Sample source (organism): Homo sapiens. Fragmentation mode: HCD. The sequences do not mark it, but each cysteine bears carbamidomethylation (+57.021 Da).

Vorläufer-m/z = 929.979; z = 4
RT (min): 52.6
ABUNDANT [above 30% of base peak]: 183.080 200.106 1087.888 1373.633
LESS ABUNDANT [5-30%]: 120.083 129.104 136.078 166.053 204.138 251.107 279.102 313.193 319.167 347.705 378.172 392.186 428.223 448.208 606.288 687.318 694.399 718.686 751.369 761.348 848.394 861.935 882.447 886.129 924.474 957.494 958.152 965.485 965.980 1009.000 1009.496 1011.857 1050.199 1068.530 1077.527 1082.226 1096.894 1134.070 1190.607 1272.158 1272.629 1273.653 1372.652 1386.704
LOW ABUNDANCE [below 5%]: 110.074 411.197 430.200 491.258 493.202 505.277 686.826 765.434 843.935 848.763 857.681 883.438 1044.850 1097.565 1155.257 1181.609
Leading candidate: KKAQLDYVDLYLIHSPMSLKPGEELSPTDEN(deam)GK
Probability: 90%
Modifications: deamidation on N31
Chemical formula: C165H262N40O55S
Explained intensity: 56%
Measured neutral mass: 3715.887 Da
Order not shown by the fragments: A3-Q4, L10-Y11, P16-L19, P21-S26, P27-D29, G32-K33
Matched peaks: [(110.074, "imm H"), (129.104, "b2 2+"), (136.078, "imm Y"), (204.138, "y2"), (313.193, "int(AQL)"), (319.167, "y3"), (378.172, "int(DYV)"), (392.186, "int(LDY)"), (428.223, "int(AQLD)"), (430.200, "y4-H2O"), (448.208, "y4"), (491.258, "int(LDYV)"), (493.202, "int(DYVD)"), (505.277, "int(DLYL)"), (687.318, "y13 2+"), (718.686, "y20 3+"), (751.369, "y14 2+"), (761.348, "y7"), (886.129, "y24 3+"), (924.474, "y25 3+"), (957.494, "y26 3+"), (965.485, "y18 2+"), (965.980, "y18 2+ iso1"), (1009.000, "y19 2+"), (1009.496, "y19 2+ iso1"), (1011.857, "y27 3+"), (1050.199, "y28 3+"), (1077.527, "y20 2+"), (1087.888, "y29 3+"), (1134.070, "y21 2+"), (1181.609, "y22-H2O 2+"), (1190.607, "y22 2+"), (1373.633, "y13")]